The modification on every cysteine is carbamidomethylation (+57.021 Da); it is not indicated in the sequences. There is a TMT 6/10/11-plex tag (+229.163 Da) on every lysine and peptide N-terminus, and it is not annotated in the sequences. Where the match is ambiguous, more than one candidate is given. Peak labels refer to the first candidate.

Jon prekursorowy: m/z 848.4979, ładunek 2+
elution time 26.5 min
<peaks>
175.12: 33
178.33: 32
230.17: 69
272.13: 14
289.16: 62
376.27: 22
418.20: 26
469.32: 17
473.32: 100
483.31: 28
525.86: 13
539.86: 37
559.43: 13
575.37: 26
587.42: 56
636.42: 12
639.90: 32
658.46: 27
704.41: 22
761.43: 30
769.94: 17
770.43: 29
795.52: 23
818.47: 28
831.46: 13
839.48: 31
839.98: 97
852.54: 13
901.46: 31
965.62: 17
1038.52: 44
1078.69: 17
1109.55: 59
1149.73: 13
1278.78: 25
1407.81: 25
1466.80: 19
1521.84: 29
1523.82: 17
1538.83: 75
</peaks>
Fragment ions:
175.12,y(1)
289.16,y(2)
418.20,y(3)
901.46,y(8)
1038.52,y(9)
1109.55,y(10)
587.42,b(1)
658.46,b(2)
795.52,b(3)
852.54,b(4)
965.62,b(5)
483.31,b(5)++
539.86,b(6)++
1149.73,b(7)
575.37,b(7)++
1278.78,b(8)
639.90,b(8)++
1407.81,b(9)
704.41,b(9)++
761.43,b(10)++
272.13,y(2)-NH3
559.43,a(1)
839.48,parent-H2O++
839.98,parent-NH3++
230.17,intact tag
Peptide call: KAHGLLAEENR
Confidence: 99%
PTMs: only the fixed ones
Molecular formula: C68[13C]8H128N20[15N]2O21
Calculated mass: 1694.9833 Da
Mass error: -1.2 ppm
Cleavages seen: 10 of 10
Observed mass: 1694.981 Da

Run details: The material is from Homo sapiens. Recorded for this sample: material: cultured cells. For digestion, trypsin was used. Note that the data were acquired on Orbitrap Fusion Lumos with HCD fragmentation.